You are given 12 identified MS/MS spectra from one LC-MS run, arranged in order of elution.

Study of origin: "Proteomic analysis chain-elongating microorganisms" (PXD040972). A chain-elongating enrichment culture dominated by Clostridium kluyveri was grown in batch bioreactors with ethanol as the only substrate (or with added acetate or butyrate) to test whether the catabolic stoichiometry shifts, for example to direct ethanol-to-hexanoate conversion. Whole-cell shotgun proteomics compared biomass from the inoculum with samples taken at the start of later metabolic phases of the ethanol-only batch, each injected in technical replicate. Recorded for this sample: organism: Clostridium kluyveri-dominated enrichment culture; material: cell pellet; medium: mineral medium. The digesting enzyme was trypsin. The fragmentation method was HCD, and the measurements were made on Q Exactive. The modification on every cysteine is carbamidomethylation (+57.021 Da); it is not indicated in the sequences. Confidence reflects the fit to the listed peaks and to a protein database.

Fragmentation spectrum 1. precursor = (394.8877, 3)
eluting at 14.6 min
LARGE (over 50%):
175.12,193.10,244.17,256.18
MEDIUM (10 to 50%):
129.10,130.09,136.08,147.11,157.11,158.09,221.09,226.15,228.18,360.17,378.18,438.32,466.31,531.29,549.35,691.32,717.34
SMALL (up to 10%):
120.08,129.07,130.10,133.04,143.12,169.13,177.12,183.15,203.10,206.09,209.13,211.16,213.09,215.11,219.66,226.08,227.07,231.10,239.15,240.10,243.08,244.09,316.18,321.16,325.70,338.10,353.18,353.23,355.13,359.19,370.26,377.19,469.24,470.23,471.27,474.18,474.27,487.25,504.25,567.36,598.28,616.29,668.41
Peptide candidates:
1. RVPITEQDPK [99%]
Modified residues: none
Intensity explained: 52%
Residues whose order the peaks leave open: R1-V2
Matched peaks:
  120.08 b(2)-NH3++
  129.10 y(1)-H2O+
  130.09 y(1)-NH3+
  147.11 y(1)+
  177.12 b(3)++
  203.10 internal TE-CO
  213.09 internal DP
  226.15 y(2)-H2O+
  228.18 a(2)+
  231.10 internal TE
  239.15 b(2)-NH3+
  244.09 internal QD
  244.17 y(2)+
  256.18 b(2)+
  353.23 b(3)+
  359.19 y(3)+
  438.32 a(4)+
  466.31 b(4)+
  469.24 y(4)-H2O+
  470.23 y(4)-NH3+
  474.18 internal TEQD
  487.25 y(4)+
  549.35 b(5)-H2O+
  567.36 b(5)+
  598.28 y(5)-H2O+
  616.29 y(5)+
  717.34 y(6)+

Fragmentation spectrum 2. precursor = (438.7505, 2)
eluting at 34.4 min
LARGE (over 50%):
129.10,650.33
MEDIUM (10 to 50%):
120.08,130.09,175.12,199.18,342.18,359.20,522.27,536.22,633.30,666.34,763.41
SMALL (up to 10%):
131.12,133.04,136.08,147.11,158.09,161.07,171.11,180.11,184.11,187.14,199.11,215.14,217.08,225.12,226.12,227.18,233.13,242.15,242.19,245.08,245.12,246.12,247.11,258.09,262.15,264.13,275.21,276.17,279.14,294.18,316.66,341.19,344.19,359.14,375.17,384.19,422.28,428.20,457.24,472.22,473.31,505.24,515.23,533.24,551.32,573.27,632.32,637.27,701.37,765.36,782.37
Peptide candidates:
1. LLQYPSR [99%]
Modified residues: none
Intensity explained: 45%
Residues whose order the peaks leave open: none
Matched peaks:
  136.08 immonium Y
  158.09 y(1)-NH3+
  175.12 y(1)+
  199.18 a(2)+
  227.18 b(2)+
  242.15 internal LQ
  245.12 y(2)-NH3+
  262.15 y(2)+
  316.66 y(5)-H2O++
  341.19 y(3)-H2O+
  342.18 y(3)-NH3+
  359.20 y(3)+
  505.24 y(4)-NH3+
  522.27 y(4)+
  632.32 y(5)-H2O+
  633.30 y(5)-NH3+
  650.33 y(5)+
  763.41 y(6)+

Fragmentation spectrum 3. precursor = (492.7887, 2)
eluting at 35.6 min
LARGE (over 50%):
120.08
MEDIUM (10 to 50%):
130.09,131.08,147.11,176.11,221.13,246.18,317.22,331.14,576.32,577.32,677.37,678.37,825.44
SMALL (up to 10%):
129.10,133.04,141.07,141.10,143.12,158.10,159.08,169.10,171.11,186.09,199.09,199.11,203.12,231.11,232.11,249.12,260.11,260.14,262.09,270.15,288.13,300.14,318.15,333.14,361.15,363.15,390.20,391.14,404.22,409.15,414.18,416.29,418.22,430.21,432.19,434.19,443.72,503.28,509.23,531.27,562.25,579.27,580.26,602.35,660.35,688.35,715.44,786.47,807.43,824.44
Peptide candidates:
1. TPAIVINEK [90%]
Modified residues: none
Intensity explained: 14%
Residues whose order the peaks leave open: T1-P2, N7-E8
Matched peaks:
  129.10 y(1)-H2O+
  130.09 y(1)-NH3+
  147.11 y(1)+
  171.11 a(2)+
  199.11 b(2)+
  270.15 b(3)+
  390.20 y(3)+
  503.28 y(4)+
  602.35 y(5)+
  715.44 y(6)+
  786.47 y(7)+

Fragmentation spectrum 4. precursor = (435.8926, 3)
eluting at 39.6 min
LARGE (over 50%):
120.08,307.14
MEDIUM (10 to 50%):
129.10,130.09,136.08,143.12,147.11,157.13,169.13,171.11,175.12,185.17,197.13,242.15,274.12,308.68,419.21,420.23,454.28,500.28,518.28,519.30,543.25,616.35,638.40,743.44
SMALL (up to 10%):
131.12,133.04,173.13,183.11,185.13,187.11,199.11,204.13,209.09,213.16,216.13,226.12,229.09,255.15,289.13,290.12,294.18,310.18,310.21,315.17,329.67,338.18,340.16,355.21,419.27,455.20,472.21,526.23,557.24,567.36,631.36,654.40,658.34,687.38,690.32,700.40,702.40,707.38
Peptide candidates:
1. NNKDAFPVICK [99%]
Modified residues: only the fixed ones
Intensity explained: 46%
Residues whose order the peaks leave open: K3-D4
Matched peaks:
  120.08 immonium F
  129.10 y(1)-H2O+
  130.09 y(1)-NH3+
  133.04 immonium C(cam)
  147.11 y(1)+
  229.09 b(2)+
  289.13 y(2)-H2O+
  290.12 y(2)-NH3+
  307.14 y(2)+
  308.68 y(5)++
  310.21 internal PVI
  315.17 internal KDA
  340.16 b(3)-NH3+
  420.23 y(3)+
  472.21 b(4)+
  519.30 y(4)+
  526.23 b(5)-NH3+
  543.25 b(5)+
  616.35 y(5)+
  690.32 b(6)+

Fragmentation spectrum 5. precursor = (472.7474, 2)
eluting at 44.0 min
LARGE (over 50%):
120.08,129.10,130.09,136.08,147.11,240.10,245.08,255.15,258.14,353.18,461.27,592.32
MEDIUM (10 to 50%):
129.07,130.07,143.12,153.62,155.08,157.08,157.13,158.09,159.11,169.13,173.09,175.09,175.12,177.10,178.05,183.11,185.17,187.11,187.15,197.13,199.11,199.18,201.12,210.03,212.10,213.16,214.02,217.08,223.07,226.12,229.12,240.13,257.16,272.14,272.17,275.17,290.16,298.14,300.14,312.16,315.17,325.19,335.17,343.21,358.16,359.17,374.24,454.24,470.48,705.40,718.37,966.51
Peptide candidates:
1. (pyro)-QQIMSVQK [99%]
Modified residues: cyclisation to pyroglutamate on the N-terminus
Intensity explained: 42%
Residues whose order the peaks leave open: Q1-Q2
Matched peaks:
  129.10 y(1)-H2O+
  130.09 y(1)-NH3+
  147.11 y(1)+
  212.10 a(2)+
  223.07 b(2)-NH3+
  240.10 b(2)+
  257.16 y(2)-H2O+
  258.14 y(2)-NH3+
  275.17 y(2)+
  315.17 internal SVQ
  325.19 a(3)+
  335.17 b(3)-H2O+
  353.18 b(3)+
  374.24 y(3)+
  461.27 y(4)+
  592.32 y(5)+
  705.40 y(6)+

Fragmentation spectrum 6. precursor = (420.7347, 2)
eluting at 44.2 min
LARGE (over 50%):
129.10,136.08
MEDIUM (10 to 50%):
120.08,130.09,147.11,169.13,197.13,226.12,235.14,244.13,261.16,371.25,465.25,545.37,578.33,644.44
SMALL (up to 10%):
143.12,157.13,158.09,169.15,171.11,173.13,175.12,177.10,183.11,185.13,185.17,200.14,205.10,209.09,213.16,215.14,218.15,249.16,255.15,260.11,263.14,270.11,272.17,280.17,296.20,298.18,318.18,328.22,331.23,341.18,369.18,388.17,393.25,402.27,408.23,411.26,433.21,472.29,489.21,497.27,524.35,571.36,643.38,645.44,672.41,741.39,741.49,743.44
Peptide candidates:
1. VYIGFNK [99%]
Modified residues: none
Intensity explained: 58%
Residues whose order the peaks leave open: none
Matched peaks:
  120.08 immonium F
  129.10 y(1)-H2O+
  130.09 y(1)-NH3+
  136.08 immonium Y
  143.12 internal IG-CO
  147.11 y(1)+
  171.11 internal IG
  177.10 internal GF-CO
  205.10 internal GF
  235.14 a(2)+
  244.13 y(2)-NH3+
  261.16 y(2)+
  263.14 b(2)+
  318.18 internal IGF
  408.23 y(3)+
  465.25 y(4)+
  578.33 y(5)+
  741.39 y(6)+

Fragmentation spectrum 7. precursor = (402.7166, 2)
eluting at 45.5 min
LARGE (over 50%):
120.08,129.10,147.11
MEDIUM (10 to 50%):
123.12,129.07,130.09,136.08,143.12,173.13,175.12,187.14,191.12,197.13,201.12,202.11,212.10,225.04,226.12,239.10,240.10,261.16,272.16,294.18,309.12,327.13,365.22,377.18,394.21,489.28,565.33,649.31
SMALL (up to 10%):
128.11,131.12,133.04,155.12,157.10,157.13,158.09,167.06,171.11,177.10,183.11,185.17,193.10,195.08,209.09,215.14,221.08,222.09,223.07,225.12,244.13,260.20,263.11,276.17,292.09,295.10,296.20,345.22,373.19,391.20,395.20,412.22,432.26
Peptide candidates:
1. (pyro)-QQSIAFK [98%]
Modified residues: cyclisation to pyroglutamate on the N-terminus
Intensity explained: 44%
Residues whose order the peaks leave open: Q1-Q2
Matched peaks:
  120.08 immonium F
  129.10 y(1)-H2O+
  130.09 y(1)-NH3+
  147.11 y(1)+
  212.10 a(2)+
  222.09 b(2)-H2O+
  223.07 b(2)-NH3+
  240.10 b(2)+
  272.16 internal SIA
  276.17 y(2)-H2O+
  294.18 y(2)+
  309.12 b(3)-H2O+
  327.13 b(3)+
  365.22 y(3)+
  565.33 y(5)+

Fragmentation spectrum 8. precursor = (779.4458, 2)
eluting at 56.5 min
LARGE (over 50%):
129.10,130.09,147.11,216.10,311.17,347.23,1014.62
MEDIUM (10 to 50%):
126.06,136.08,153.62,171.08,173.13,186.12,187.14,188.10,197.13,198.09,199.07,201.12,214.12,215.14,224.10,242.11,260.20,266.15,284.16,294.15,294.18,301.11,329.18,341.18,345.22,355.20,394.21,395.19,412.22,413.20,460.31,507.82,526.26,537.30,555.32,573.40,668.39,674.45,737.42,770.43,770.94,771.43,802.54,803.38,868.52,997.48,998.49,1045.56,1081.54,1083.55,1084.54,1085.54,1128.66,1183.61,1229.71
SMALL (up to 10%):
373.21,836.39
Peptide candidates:
1. QSITNPDKTIISIK [99%]
Modified residues: none
Intensity explained: 66%
Residues whose order the peaks leave open: Q1-S2, P6-D7
Matched peaks:
  129.10 y(1)-H2O+
  130.09 y(1)-NH3+
  147.11 y(1)+
  173.13 internal SI-CO
  187.14 internal IT-CO
  188.10 a(2)+
  197.13 internal IT-H2O
  198.09 b(2)-H2O+
  199.07 b(2)-NH3+
  201.12 internal SI
  215.14 internal IT
  216.10 b(2)+
  260.20 y(2)+
  311.17 b(3)-H2O+
  329.18 b(3)+
  341.18 internal PDK
  347.23 y(3)+
  412.22 b(4)-H2O+
  413.20 b(4)-NH3+
  460.31 y(4)+
  507.82 y(9)++
  526.26 b(5)-H2O+
  555.32 internal PDKTI
  573.40 y(5)+
  668.39 internal PDKTII
  674.45 y(6)+
  770.43 prec-H2O++
  770.94 prec-NH3++
  802.54 y(7)+
  1014.62 y(9)+
  1081.54 b(10)-NH3+
  1128.66 y(10)+
  1229.71 y(11)+

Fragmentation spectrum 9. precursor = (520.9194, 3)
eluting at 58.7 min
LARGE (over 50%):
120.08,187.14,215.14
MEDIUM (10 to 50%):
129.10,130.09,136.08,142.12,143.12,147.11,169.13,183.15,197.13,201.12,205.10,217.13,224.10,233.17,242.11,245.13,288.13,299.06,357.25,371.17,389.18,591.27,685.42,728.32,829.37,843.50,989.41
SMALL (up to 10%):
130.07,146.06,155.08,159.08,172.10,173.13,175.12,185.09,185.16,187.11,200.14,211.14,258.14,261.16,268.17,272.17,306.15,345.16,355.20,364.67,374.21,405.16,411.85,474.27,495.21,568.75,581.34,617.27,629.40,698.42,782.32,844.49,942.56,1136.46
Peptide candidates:
1. TIIPFCTHGGGGMGR [99%]
Modified residues: only the fixed ones
Intensity explained: 40%
Residues whose order the peaks leave open: T1-I2, G9-G14
Matched peaks:
  120.08 immonium F
  175.12 y(1)+
  187.14 a(2)+
  197.13 b(2)-H2O+
  215.14 b(2)+
  364.67 y(8)++
  405.16 internal PFC
  411.85 y(12)+++
  495.21 y(10)++
  568.75 y(11)++
  591.27 y(7)+
  617.27 y(12)++
  728.32 y(8)+
  829.37 y(9)+
  989.41 y(10)+
  1136.46 y(11)+

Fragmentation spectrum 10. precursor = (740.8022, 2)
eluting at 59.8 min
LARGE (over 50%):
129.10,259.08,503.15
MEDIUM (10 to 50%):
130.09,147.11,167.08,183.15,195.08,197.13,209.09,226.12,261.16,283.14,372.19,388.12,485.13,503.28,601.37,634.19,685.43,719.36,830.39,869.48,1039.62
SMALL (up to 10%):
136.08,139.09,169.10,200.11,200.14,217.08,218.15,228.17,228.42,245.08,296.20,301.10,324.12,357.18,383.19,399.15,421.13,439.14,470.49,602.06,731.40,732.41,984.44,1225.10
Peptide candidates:
1. (pyro)-QM(ox)EDMQSELENK [99%]
Modified residues: cyclisation to pyroglutamate on the N-terminus and oxidation on M2
Intensity explained: 64%
Residues whose order the peaks leave open: Q1-M2, S7-E8, L9-E10
Matched peaks:
  129.10 y(1)-H2O+
  130.09 y(1)-NH3+
  147.11 y(1)+
  195.08 b(2)-CH4SO+
  217.08 internal SE
  245.08 internal ED
  259.08 b(2)+
  261.16 y(2)+
  324.12 b(3)-CH4SO+
  357.18 internal LEN
  372.19 y(3)-H2O+
  388.12 b(3)+
  439.14 b(4)-CH4SO+
  485.13 b(4)-H2O+
  503.15 b(4)+
  503.28 y(4)+
  634.19 b(5)+
  719.36 y(6)+
  830.39 y(7)-NH3+

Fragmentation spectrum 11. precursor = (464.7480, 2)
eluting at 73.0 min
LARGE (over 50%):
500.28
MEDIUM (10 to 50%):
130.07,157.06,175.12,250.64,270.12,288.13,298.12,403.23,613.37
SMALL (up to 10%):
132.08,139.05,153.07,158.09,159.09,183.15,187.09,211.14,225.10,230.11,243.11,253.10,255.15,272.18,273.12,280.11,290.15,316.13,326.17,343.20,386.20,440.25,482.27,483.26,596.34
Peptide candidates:
1. EWLPLDR [99%]
Modified residues: none
Intensity explained: 77%
Residues whose order the peaks leave open: E1-W2
Matched peaks:
  158.09 y(1)-NH3+
  159.09 immonium W
  175.12 y(1)+
  183.15 internal LP-CO
  211.14 internal LP
  250.64 y(4)++
  273.12 y(2)-NH3+
  288.13 a(2)+
  290.15 y(2)+
  298.12 b(2)-H2O+
  316.13 b(2)+
  326.17 internal PLD
  386.20 y(3)-NH3+
  403.23 y(3)+
  482.27 y(4)-H2O+
  483.26 y(4)-NH3+
  500.28 y(4)+
  596.34 y(5)-NH3+
  613.37 y(5)+

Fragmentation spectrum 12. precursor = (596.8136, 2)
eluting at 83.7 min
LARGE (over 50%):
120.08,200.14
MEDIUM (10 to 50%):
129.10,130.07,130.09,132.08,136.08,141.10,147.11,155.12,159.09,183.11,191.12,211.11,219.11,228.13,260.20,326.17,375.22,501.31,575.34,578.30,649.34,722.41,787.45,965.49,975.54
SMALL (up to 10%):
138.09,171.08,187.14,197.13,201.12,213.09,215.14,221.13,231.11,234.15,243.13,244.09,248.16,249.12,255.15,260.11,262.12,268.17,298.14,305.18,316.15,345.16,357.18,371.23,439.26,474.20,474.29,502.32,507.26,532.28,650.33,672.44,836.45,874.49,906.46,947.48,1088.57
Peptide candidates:
1. NLENFTVDLK [99%]
Modified residues: none
Intensity explained: 55%
Residues whose order the peaks leave open: N1-L2
Matched peaks:
  120.08 immonium F
  129.10 y(1)-H2O+
  130.09 y(1)-NH3+
  147.11 y(1)+
  183.11 internal TV-H2O
  200.14 a(2)+
  201.12 internal TV
  211.11 b(2)-NH3+
  215.14 internal LE-CO
  221.13 internal FT-CO
  228.13 b(2)+
  231.11 internal FT-H2O
  243.13 internal LE
  244.09 internal EN
  249.12 internal FT
  260.20 y(2)+
  262.12 internal NF
  298.14 internal TVD-H2O
  316.15 internal TVD
  357.18 b(3)+
  375.22 y(3)+
  474.29 y(4)+
  575.34 y(5)+
  722.41 y(6)+
  836.45 y(7)+
  947.48 y(8)-H2O+
  965.49 y(8)+